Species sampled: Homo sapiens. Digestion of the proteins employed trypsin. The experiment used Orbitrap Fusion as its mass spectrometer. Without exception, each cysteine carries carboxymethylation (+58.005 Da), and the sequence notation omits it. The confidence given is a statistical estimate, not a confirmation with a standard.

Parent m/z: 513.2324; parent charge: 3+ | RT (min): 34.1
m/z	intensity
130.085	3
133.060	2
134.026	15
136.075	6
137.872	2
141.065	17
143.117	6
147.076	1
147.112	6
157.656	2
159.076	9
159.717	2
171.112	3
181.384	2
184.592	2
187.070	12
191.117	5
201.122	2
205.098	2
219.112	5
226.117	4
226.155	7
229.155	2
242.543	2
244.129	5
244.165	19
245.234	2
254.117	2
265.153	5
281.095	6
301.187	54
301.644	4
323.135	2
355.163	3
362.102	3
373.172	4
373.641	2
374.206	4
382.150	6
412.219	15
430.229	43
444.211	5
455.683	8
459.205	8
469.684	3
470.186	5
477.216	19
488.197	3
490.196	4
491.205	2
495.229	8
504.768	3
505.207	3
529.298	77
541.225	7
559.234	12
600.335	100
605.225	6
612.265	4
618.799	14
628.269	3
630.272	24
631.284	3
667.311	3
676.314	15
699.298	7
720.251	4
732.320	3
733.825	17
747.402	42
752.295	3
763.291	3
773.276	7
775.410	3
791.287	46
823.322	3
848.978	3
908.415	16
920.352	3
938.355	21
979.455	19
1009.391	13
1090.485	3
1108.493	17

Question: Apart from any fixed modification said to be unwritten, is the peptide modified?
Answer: The answer is no.

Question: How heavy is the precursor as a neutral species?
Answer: 1536.675 Da. Working: subtract the proton mass 1.00728 from the m/z, then multiply by 3.

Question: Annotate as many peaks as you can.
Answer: y1-NH3 = 130.085, int(AV-CO) = 143.117, y1 = 147.112, a2 = 159.076, int(AV) = 171.112, b2 = 187.070, int(FA-CO) = 191.117, int(FA) = 219.112, y2-H2O = 226.155, int(DK) = 244.129, y2 = 244.165, y5(2+) = 265.153, y3 = 301.187, int(DKE-H2O) = 355.163, int(EAC) = 362.102, int(DKE) = 373.172, y7(2+) = 374.206, y4-H2O = 412.219, y4 = 430.229, int(DKEA) = 444.211, b8(2+) = 469.684, int(DDKE) = 488.197, int(KEAC) = 490.196, y5 = 529.298, b5-H2O = 541.225, b5 = 559.234, y6 = 600.335, b6-H2O = 612.265, y11(2+) = 618.799, b6 = 630.272, y12-H2O(2+) = 667.311, y12(2+) = 676.314, y13(2+) = 733.825, y7 = 747.402, a7 = 763.291, b7-H2O = 773.276, b7 = 791.287, y8 = 908.415, b8-H2O = 920.352, b8 = 938.355, y9 = 979.455, b9 = 1009.391, y10-H2O = 1090.485, y10 = 1108.493

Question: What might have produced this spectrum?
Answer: ADDKEACFAVEGPK
Estimated probability: 99%

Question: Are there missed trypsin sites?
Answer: Missed cleavages: 1; C-terminal to K4.

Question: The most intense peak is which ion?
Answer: m/z 600.335 corresponds to y6, i.e. the last 6 residues (AVEGPK), charge 1+.